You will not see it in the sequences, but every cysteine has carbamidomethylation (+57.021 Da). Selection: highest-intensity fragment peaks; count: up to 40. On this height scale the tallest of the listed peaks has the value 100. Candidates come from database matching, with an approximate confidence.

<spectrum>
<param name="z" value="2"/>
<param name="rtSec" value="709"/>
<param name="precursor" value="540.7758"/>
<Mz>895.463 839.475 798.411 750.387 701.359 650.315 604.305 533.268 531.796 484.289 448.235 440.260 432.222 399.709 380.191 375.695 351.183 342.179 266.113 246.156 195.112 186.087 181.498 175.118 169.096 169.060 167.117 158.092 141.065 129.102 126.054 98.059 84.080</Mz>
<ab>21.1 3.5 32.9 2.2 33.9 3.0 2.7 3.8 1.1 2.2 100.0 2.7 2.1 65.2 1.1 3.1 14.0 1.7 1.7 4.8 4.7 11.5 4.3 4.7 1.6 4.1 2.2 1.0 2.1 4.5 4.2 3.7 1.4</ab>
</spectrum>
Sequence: ANPPPATGEAR (very high, 99%)
Modified residues: none
Calculated mass: 1079.5360 Da
Error: +1.0 ppm
Backbone bonds with an ion: 8 of 10
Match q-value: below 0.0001
Taxon: Toxoplasma gondii
Peak annotations:
- y9^2, 448.235
- y8^2, 399.709
- y7, 701.359
- y8, 798.411
- y9, 895.463
- y7^2, 351.183
- b2, 186.087
- y2, 246.156
- PP internal, 195.112
- y1, 175.118
- b2-17, 169.060
- y5, 533.268
- y6, 604.305
- PP-28 internal, 167.117
- y4, 432.222
- y7-18^2, 342.179
- b3-17, 266.113
- PA internal, 169.096
- b4, 380.191
- a2, 158.092

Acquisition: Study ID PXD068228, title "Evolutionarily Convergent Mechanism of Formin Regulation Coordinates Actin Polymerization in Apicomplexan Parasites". Species: Toxoplasma gondii ME49. Recorded for this sample: strain: ME49; extract: in-gel tryptic digest. The peptides result from digestion with trypsin. MS instrument: Orbitrap Eclipse.